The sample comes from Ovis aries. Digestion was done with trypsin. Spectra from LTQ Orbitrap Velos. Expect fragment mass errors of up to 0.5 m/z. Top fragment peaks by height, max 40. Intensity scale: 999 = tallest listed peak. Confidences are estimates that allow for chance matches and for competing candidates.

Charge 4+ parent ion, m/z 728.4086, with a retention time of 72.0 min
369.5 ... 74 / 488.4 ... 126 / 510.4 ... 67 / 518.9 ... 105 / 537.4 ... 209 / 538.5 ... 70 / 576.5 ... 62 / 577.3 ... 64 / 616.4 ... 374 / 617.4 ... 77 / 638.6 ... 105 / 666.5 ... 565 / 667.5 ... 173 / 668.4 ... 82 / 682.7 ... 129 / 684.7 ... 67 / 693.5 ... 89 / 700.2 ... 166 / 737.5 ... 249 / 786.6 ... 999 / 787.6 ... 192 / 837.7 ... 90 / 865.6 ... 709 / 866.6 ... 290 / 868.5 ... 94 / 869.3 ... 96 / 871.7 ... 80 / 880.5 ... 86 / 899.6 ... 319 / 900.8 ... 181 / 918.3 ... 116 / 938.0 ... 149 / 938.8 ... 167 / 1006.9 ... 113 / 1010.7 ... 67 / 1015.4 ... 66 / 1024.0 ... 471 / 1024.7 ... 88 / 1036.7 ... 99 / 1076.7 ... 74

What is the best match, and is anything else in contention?
ARPLVEAQPNVDKLVEDHLAVQSLIR
Conf.: very strong, 99%

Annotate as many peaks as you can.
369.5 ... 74 b7++ / 488.4 ... 126 y4 / 510.4 ... 67 ? / 518.9 ... 105 y9++ / 537.4 ... 209 b5 / 538.5 ... 70 b5 iso1 / 576.5 ... 62 y10++ / 577.3 ... 64 ? / 616.4 ... 374 y5 / 617.4 ... 77 y5 iso1 / 638.6 ... 105 ? / 666.5 ... 565 b6 / 667.5 ... 173 b6 iso1 / 668.4 ... 82 ? / 682.7 ... 129 ? / 684.7 ... 67 ? / 693.5 ... 89 ? / 700.2 ... 166 ? / 737.5 ... 249 b7 / 786.6 ... 999 y7 / 787.6 ... 192 y7 iso1 / 837.7 ... 90 ? / 865.6 ... 709 b8 / 866.6 ... 290 b8 iso1 / 868.5 ... 94 y15++ / 869.3 ... 96 ? / 871.7 ... 80 b16-H2O++ / 880.5 ... 86 b16++ / 899.6 ... 319 y8 / 900.8 ... 181 ? / 918.3 ... 116 y16++ / 938.0 ... 149 b17++ / 938.8 ... 167 ? / 1006.9 ... 113 b18++ / 1010.7 ... 67 ? / 1015.4 ... 66 ? / 1024.0 ... 471 y18++ / 1024.7 ... 88 ? / 1036.7 ... 99 y9 / 1076.7 ... 74 b10

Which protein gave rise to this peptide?
Oxoglutarate dehydrogenase (OGDH, A0AC11ASV3), residues 110 to 135; number of other genes with the same peptide: 1.

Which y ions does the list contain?
y4, y5, y7, y8, y9, y10, y15, y16 and y18.

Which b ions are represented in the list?
b5, b6, b7, b8, b10, b16, b17 and b18.